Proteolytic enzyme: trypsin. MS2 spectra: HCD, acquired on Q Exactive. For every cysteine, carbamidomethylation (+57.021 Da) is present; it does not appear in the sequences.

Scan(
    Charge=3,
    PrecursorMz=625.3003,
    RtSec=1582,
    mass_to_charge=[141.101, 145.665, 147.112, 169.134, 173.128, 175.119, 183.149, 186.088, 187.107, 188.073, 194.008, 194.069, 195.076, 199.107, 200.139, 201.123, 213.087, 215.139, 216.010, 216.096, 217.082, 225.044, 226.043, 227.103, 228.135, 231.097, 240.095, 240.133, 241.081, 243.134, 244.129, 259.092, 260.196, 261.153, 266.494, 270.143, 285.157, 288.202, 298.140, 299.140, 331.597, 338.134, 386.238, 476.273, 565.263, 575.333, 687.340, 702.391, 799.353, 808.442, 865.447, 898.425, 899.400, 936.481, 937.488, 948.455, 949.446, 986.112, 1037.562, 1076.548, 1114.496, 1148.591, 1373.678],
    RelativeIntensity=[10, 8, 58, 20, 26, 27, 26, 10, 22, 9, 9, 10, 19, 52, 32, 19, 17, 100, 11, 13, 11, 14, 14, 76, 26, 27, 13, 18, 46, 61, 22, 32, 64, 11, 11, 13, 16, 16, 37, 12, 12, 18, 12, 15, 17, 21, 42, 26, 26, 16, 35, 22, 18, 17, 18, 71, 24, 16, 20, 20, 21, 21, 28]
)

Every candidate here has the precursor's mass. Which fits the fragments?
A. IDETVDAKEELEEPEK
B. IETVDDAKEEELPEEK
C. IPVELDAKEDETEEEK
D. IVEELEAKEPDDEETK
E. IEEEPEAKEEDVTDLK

The answer is E, IEEEPEAKEEDVTDLK. Matches (b and y ions) = 2 for A, 2 for B, 1 for C, 1 for D and 9 for E.

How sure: 99%
Fragment assignments: y1+ at 147.112, a2+ at 215.139, b2+ at 243.134, y2+ at 260.196, int(PEA) at 298.140, y4+ at 476.273, y5+ at 575.333, y12++ at 687.340, y8+ at 948.455, y9+ at 1076.548, y12+ at 1373.678